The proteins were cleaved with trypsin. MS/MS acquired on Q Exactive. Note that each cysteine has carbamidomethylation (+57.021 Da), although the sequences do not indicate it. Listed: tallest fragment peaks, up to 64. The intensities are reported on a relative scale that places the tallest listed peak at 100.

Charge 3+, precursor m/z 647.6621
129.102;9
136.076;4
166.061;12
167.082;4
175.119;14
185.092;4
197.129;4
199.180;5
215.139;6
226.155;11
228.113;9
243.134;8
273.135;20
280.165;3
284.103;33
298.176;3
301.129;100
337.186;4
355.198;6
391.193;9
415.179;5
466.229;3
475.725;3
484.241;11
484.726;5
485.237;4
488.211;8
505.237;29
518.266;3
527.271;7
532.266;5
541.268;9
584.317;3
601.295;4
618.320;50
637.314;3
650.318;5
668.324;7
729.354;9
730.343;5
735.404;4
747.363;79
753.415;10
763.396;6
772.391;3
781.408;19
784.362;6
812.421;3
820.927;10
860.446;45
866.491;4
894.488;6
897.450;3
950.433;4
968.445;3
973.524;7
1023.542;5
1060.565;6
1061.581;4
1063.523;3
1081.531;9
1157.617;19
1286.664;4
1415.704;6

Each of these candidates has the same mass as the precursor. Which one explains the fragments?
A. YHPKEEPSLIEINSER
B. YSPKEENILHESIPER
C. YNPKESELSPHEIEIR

Option A: YHPKEEPSLIEINSER.

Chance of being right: 0.99
Ion assignments:
- Y immonium, 136.076
- internal-PS-18, 167.082
- y1, 175.119
- internal-PS, 185.092
- internal-IE-28, 215.139
- internal-PK, 226.155
- internal-IE, 243.134
- a2, 273.135
- internal-PSL-18, 280.165
- internal-PSL, 298.176
- b2, 301.129
- internal-PKE-18, 337.186
- internal-PKE, 355.198
- y3, 391.193
- b8-18^2, 475.725
- internal-PKEE, 484.241
- b8^2, 484.726
- internal-PKEE+i, 485.237
- y4-17, 488.211
- y4, 505.237
- b9-18^2, 532.266
- b9^2, 541.268
- y5-17, 601.295
- y5, 618.320
- b5-18, 637.314
- internal-PKEEPS, 668.324
- y6-18, 729.354
- y6-17, 730.343
- y6, 747.363
- y13-18^2, 763.396
- b6, 784.362
- y14-17^2, 812.421
- y14^2, 820.927
- y7, 860.446
- b8-18, 950.433
- b8, 968.445
- y8, 973.524
- y9, 1060.565
- y9+i, 1061.581
- b9-18, 1063.523
- b9, 1081.531
- y10, 1157.617
- y11, 1286.664
- y12, 1415.704